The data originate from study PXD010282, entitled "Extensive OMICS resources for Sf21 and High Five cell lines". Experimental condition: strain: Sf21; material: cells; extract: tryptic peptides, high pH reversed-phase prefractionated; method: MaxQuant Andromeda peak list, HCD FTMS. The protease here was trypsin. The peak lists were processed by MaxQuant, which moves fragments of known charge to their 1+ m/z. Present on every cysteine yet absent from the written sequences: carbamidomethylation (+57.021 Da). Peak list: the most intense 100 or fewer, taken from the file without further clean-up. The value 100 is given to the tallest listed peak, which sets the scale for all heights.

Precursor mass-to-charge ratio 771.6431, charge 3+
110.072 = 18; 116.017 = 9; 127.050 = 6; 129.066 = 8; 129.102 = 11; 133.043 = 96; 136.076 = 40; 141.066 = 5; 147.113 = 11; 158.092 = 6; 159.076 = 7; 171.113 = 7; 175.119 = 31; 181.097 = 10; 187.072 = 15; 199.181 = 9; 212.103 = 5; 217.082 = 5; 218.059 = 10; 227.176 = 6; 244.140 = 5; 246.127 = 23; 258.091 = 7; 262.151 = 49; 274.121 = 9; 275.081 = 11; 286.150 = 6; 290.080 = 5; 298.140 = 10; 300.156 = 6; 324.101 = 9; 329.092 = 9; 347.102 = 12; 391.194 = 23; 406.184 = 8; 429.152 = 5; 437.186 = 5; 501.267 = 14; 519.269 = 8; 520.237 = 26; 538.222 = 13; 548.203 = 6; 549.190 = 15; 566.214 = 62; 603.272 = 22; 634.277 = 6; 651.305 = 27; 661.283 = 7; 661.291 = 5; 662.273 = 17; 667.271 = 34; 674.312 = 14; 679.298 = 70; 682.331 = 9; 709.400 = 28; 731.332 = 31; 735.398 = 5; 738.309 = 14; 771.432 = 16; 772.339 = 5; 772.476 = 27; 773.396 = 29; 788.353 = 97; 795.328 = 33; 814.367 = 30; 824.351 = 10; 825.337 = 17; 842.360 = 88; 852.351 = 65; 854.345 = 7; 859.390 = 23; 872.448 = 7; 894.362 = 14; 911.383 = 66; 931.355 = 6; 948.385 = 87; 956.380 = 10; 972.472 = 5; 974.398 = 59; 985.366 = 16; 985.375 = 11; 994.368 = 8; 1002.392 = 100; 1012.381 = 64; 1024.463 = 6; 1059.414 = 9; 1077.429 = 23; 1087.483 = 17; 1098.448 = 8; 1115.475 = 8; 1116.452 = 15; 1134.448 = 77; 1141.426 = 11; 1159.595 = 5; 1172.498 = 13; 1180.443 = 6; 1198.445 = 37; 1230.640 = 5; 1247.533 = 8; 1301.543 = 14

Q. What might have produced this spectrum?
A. CPNGHIYCIGECGGAM[Oxidation]EESR, very strong, 99%

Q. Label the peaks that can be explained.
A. [(110.072, "imm H"), (129.066, "internal GA"), (133.043, "a1"), (136.076, "imm Y"), (158.092, "y1-17"), (159.076, "internal GE-28"), (171.113, "internal IG"), (175.119, "y1"), (187.072, "internal GE"), (212.103, "internal PN"), (217.082, "internal ES"), (218.059, "internal CG"), (244.140, "y2-18"), (246.127, "internal CI-28"), (258.091, "b2"), (262.151, "y2"), (274.121, "internal CI"), (275.081, "internal CGG"), (290.080, "internal EC"), (300.156, "internal IGE"), (324.101, "internal YC"), (329.092, "internal GEC-18"), (347.102, "internal GEC"), (391.194, "y3"), (406.184, "internal PNGH"), (429.152, "b4"), (437.186, "internal IYC"), (519.269, "internal PNGHI"), (520.237, "y4"), (538.222, "a5"), (548.203, "b5-18"), (549.190, "b5-17"), (566.214, "b5"), (603.272, "y5-64"), (651.305, "a6"), (661.291, "b6-18"), (662.273, "b6-17"), (667.271, "y5"), (674.312, "y6-64"), (679.298, "b6"), (682.331, "internal PNGHIY"), (731.332, "y7-64"), (738.309, "y6"), (788.353, "y8-64"), (795.328, "y7"), (814.367, "a7"), (824.351, "b7-18"), (825.337, "b7-17"), (842.360, "b7"), (852.351, "y8"), (948.385, "y9-64"), (974.398, "a8"), (985.366, "b8-17"), (994.368, "y9-18"), (1002.392, "b8"), (1012.381, "y9"), (1077.429, "y10-64"), (1087.483, "a9"), (1098.448, "b9-17"), (1115.475, "b9"), (1134.448, "y11-64"), (1141.426, "y10"), (1172.498, "b10"), (1180.443, "y11-18"), (1198.445, "y11"), (1247.533, "y12-64"), (1301.543, "b11")]

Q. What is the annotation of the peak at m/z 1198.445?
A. The ion observed at m/z 1198.445 is y11. It represents the last 11 residues (GECGGAMEESR), charge 1+.

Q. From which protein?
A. NFX1-type zinc finger-containing protein 1 isoform X1 (LOC118268862, A0A9R0EJV6, Spodoptera frugiperda), residues 1993 to 2012; it is shared, with other genes numbering 1.

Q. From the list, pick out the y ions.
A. y1, y2, y3, y4, y5, y6, y7, y8, y9, y10 and y11.

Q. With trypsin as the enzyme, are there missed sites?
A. No missed sites.